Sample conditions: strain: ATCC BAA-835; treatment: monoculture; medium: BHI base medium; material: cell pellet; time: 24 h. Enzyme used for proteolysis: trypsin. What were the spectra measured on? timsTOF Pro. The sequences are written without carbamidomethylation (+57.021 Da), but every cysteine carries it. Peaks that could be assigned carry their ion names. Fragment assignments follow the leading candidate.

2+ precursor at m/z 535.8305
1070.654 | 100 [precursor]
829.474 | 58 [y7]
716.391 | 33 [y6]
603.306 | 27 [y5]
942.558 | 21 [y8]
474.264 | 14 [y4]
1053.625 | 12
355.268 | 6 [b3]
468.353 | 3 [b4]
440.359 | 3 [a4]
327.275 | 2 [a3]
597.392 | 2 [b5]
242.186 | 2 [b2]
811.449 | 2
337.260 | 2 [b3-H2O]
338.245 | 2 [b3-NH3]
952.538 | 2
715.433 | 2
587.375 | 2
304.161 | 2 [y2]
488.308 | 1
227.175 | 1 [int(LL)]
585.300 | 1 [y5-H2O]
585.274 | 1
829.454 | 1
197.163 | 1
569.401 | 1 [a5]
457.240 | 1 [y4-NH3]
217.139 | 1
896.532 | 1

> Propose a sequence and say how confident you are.
KLLLEGLER
P(correct): 99%